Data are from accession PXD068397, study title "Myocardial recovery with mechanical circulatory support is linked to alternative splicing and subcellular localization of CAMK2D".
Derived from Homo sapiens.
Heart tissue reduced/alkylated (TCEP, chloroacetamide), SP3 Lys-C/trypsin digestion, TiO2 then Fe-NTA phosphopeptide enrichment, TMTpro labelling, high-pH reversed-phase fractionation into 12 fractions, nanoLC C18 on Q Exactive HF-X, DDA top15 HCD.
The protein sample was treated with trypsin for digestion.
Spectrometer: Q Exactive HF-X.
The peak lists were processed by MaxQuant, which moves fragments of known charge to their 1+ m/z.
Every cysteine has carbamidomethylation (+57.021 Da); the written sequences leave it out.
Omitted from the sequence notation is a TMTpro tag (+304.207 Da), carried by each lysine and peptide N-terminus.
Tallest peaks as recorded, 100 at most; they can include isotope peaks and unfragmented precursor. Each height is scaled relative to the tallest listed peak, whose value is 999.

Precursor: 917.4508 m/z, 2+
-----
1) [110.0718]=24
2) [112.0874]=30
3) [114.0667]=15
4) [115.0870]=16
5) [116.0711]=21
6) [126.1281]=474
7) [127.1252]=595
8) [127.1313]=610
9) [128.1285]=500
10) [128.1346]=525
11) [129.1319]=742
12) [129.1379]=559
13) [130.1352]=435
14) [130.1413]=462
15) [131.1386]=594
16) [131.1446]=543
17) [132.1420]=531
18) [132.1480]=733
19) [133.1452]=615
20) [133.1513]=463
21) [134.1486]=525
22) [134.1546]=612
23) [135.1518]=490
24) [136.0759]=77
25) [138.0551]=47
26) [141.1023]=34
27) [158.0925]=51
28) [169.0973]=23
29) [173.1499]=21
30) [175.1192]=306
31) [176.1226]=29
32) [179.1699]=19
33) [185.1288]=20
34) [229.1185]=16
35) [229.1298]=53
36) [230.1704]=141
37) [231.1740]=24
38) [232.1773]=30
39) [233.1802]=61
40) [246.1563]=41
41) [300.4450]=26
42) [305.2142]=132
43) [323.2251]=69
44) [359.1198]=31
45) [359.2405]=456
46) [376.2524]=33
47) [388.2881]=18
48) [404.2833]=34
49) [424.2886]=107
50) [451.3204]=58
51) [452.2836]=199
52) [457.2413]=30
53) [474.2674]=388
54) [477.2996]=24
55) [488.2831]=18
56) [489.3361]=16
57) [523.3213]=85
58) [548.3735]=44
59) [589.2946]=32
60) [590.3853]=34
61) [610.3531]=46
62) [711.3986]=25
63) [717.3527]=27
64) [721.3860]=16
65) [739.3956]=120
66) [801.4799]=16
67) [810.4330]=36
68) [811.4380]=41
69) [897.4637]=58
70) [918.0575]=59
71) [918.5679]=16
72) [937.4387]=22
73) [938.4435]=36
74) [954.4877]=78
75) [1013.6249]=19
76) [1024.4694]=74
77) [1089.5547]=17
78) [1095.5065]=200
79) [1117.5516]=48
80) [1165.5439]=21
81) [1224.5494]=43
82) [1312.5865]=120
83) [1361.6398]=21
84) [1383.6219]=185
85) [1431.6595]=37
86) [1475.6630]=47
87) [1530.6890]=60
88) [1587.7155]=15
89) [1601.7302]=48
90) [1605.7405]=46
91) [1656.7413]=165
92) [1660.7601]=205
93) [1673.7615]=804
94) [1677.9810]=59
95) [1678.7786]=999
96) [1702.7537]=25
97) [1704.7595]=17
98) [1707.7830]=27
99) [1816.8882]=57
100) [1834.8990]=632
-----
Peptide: FASEASGYQDN[Deamidated]IAR
Estimated confidence: 99%
Modifications: deamidation on N11; Calculated mass: 1832.8865 Da; Error: +0.3 ppm; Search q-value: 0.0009; Stretches of unproven order: none
Peaks accounted for: 112.0874: imm R-NH3 | 126.1281: reporter | 127.1252: reporter | 127.1313: reporter | 128.1285: reporter | 128.1346: reporter | 129.1319: reporter | 129.1379: reporter | 130.1352: reporter | 130.1413: reporter | 131.1386: reporter | 131.1446: reporter | 132.1420: reporter | 132.1480: reporter | 133.1452: reporter | 133.1513: reporter | 134.1486: reporter | 134.1546: reporter | 135.1518: reporter | 136.0759: imm Y | 158.0925: y(1)-NH3+ | 175.1192: y(1)+ | 176.1226: y(1)+ 13C | 229.1298: y(2)-NH3+ | 246.1563: y(2)+ | 305.2142: intact tag | 359.1198: int QDN[Deamidated] | 359.2405: y(3)+ | 424.2886: a(1)+ | 452.2836: b(1)+ | 457.2413: y(4)-NH3+ | 474.2674: y(4)+ | 523.3213: b(2)+ | 589.2946: y(5)+ | 610.3531: b(3)+ | 711.3986: a(4)+ | 717.3527: y(6)+ | 721.3860: b(4)-H2O+ | 739.3956: b(4)+ | 810.4330: b(5)+ | 897.4637: b(6)+ | 937.4387: y(8)+ | 954.4877: b(7)+ | 1024.4694: y(9)+ | 1089.5547: a(8)+ | 1095.5065: y(10)+ | 1117.5516: b(8)+ | 1224.5494: y(11)+ | 1475.6630: b(11)+